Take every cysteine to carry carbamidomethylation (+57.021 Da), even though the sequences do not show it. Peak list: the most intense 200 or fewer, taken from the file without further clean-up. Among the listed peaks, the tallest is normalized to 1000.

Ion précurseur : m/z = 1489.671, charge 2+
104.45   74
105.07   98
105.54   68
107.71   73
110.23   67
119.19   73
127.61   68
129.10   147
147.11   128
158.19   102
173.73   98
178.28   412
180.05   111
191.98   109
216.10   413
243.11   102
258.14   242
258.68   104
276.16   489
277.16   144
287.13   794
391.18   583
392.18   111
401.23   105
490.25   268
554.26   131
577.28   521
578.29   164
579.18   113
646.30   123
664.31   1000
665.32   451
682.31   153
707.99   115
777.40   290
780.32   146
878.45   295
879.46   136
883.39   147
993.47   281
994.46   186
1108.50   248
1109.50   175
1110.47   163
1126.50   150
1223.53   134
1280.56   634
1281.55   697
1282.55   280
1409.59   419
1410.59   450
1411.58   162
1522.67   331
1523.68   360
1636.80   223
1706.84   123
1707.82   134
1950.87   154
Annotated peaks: y6 at 664.31, b3 at 287.13, y24-NH3^2 at 1281.55, y12 at 1280.56, y3 at 391.18, y5 at 577.28, y2 at 276.16, y6 13C at 665.32, y13 13C at 1410.59, y13 at 1409.59, b2 at 216.10, y14 13C at 1523.68, y14 at 1522.67, y8 at 878.45, y7 at 777.40, y9 at 993.47, y4 at 490.25, y10 at 1108.50, y2-H2O at 258.14, y9 13C at 994.46, y10 13C at 1109.50, y5 13C at 578.29, b7-NH3 at 682.31, y1-H2O at 129.10, b9-NH3 at 883.39, y2 13C at 277.16, y8 13C at 879.46, y11 at 1223.53, b6-NH3 at 554.26, y1 at 147.11, y6-H2O at 646.30, NQ internal at 243.11
Leading candidate: SQALGNQNSENEALLEGDDDTLSSVDEK (confidence 0.99)
Chemical formula: C119H192N34O55
Share of listed intensity explained: 76%
Backbone bonds with an ion: 16 of 27
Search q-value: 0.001
Protein: Lipopolysaccharide-responsive and beige-like anchor protein (Lrba, Q9ESE1)
Observed mass: 2977.327 Da

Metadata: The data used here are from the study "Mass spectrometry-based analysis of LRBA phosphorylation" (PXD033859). Sample species: Mus musculus. Experimental condition: strain: HEK293T; extract: trypsin digest. Enzymatic digestion was performed using trypsin. MS/MS acquired on Orbitrap Fusion Lumos.